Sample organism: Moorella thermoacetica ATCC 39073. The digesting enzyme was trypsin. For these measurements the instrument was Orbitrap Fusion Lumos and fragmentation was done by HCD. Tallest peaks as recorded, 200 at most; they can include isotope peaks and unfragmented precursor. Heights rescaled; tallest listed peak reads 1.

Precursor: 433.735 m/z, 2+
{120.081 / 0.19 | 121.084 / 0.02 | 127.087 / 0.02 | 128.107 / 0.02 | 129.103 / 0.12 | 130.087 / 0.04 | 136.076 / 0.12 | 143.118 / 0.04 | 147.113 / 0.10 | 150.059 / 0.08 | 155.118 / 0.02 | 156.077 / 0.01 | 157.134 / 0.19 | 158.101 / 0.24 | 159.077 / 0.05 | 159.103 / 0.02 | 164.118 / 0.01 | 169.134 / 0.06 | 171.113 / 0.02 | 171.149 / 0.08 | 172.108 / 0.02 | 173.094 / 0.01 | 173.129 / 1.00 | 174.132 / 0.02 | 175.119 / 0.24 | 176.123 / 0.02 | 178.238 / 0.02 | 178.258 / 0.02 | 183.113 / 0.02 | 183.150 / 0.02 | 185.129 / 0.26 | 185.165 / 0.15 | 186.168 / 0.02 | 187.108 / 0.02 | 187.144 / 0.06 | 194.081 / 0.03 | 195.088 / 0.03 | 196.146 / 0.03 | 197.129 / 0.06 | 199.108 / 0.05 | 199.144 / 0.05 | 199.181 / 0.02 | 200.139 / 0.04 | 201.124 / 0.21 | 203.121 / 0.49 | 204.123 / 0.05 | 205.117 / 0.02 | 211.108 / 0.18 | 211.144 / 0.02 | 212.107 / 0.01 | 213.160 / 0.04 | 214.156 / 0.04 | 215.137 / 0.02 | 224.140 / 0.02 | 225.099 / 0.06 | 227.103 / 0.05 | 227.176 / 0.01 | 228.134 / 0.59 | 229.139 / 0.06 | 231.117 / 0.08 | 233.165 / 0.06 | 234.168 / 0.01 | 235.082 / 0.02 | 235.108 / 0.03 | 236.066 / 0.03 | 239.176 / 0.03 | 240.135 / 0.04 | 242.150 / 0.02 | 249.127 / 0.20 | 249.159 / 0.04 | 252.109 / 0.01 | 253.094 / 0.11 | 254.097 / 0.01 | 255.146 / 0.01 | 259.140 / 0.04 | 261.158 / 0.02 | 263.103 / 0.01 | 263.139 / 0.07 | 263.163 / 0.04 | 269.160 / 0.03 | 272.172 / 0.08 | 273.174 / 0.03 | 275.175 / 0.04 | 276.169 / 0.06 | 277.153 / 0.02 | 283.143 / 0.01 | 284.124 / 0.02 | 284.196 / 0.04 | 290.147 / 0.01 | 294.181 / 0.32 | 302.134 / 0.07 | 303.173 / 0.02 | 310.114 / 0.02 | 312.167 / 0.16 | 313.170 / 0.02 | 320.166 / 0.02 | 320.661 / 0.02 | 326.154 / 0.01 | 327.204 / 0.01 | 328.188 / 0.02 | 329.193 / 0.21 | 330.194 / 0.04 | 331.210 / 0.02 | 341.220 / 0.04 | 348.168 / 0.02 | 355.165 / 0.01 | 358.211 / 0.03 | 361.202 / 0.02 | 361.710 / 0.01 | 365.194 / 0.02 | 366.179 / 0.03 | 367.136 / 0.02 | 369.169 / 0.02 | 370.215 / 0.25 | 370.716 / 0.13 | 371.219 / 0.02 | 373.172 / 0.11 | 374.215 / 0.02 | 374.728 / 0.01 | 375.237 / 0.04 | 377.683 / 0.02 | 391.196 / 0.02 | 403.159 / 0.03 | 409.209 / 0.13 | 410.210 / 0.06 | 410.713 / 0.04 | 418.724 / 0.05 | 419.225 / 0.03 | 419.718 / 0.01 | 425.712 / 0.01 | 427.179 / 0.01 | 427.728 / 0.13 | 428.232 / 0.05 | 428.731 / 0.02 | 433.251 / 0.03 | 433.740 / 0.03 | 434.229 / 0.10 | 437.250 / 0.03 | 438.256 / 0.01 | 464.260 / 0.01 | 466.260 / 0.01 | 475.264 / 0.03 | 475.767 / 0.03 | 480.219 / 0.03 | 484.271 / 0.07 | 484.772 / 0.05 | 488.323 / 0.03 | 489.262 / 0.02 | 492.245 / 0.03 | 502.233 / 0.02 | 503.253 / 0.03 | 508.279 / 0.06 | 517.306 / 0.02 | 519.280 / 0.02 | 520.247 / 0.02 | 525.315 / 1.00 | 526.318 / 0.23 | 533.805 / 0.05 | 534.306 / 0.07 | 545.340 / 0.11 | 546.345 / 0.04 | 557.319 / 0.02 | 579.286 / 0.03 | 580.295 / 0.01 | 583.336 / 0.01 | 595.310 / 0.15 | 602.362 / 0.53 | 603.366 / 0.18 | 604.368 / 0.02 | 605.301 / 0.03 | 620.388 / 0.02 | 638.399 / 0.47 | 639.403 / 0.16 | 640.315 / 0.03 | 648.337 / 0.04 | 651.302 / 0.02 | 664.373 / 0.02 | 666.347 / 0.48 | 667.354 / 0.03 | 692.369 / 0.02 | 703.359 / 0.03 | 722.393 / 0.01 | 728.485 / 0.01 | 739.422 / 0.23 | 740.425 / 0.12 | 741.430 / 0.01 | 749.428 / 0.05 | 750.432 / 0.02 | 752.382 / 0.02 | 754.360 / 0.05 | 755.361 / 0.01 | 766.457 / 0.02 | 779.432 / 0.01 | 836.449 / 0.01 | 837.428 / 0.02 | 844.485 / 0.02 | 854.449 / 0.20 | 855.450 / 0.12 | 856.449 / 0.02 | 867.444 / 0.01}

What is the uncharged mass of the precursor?
865.455 Da, found by subtracting 1.00728 from the m/z and multiplying the difference by 2.

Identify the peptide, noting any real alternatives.
1. SLASVDFK (confidence 99%)

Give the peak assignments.
120.08 imm F, 121.08 imm F+i, 129.10 y1-H2O, 130.09 y1-NH3, 147.11 y1, 173.13 a2, 174.13 a2+i, 183.11 b2-H2O, 201.12 b2, 277.15 y2-NH3, 284.12 internal-SVD-H2O, 294.18 y2, 302.13 internal-SVD, 373.17 internal-ASVD, 391.20 y3-H2O, 409.21 y3, 410.21 y3+i, 508.28 y4, 595.31 y5, 648.34 y6-H2O, 666.35 y6, 667.35 y6+i, 779.43 y7
Likely co-fragmented peptide: MVVIDHGGLVTR, 3+, precursor 432.91. Ions: 175.12 y1, 231.12 b2, 276.17 y2, 375.24 y3, 488.32 y4, 545.34 y5, 602.36 y6, 739.42 y7, 752.38 b7, 854.45 y8